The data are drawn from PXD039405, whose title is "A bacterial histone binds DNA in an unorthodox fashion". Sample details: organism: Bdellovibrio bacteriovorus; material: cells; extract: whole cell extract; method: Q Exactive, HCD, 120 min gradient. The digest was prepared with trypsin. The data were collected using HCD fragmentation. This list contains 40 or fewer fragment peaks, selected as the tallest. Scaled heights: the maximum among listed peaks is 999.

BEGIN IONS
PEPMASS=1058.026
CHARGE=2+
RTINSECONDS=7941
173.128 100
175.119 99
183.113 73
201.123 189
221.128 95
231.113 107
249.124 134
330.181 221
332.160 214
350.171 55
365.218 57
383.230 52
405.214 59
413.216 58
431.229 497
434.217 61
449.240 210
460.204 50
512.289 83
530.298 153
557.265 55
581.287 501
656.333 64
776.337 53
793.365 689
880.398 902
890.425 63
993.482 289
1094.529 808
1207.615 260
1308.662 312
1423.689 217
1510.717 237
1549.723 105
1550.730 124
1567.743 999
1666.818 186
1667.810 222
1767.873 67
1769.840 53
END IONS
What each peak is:
173.13  a2
175.12  y1
183.11  b2-H2O
201.12  b2
221.13  internal TF-CO
231.11  internal TF-H2O
249.12  internal TF
330.18  b3-H2O
332.16  internal TFT-H2O
350.17  internal TFT
405.21  internal FTVG
431.23  b4-H2O
434.22  y3
449.24  b4
530.30  b5-H2O
581.29  y4
776.34  y6-NH3
793.37  y6
880.40  y7
890.43  b9-H2O
993.48  y8
1094.53  y9
1207.62  y10
1308.66  y11
1423.69  y12
1510.72  y13
1549.72  y14-H2O
1550.73  y14-H2O isotope
1567.74  y14
1666.82  y15
1667.81  y15 isotope
1767.87  y16
Interpretation: VTFTVGSDTITLSPDFQMR
Est. probability: 99%
Mods: none | Elemental formula: C93H147N23O31S | Matched intensity: 95% | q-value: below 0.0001 | Source protein: Cell wall surface anchor family protein (B9G79_04875, A0A1Z3N669) | Protein positions: 142-160 | Taxon: Bdellovibrio bacteriovorus | Neutral mass: 2114.037 Da